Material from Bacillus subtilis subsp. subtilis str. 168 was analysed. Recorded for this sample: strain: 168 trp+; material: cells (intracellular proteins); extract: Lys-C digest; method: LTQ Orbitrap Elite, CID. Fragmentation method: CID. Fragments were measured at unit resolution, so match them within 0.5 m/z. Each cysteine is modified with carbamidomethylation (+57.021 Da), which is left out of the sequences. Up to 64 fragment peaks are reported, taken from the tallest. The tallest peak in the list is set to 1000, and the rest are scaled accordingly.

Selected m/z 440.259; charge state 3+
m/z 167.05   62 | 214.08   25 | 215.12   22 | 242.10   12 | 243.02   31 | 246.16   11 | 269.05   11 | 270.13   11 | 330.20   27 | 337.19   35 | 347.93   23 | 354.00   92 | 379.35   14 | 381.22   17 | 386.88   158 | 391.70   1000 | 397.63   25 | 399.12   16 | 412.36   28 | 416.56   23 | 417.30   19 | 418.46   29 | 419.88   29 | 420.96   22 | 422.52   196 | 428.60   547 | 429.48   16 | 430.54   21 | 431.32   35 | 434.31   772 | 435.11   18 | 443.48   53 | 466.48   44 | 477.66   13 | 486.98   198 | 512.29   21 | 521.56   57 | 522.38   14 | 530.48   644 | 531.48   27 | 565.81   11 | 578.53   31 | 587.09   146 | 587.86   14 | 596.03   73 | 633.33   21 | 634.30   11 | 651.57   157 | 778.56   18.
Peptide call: QMSSLVTRRLK
Est. probability: 99%
Other candidates: none found
Mods: none | Formula: C55H103N19O16S | Matched intensity: 48% | Bond coverage: 5 of 10 | Source protein: Dihydrolipoyl dehydrogenase (pdhD, P21880) | Taxon: Bacillus subtilis | Order not fixed by the main ion series: M2-S3, S4-L5, T7-L10
Peak identities:
337.19  y5++
386.88  y6++
486.98  y8++
596.03  y10++
391.70  b10+++
330.20  b3-NH3
354.00  y9+++ or b9+++
530.48  y9++ or b9++
587.09  b10++ or y10-H2O++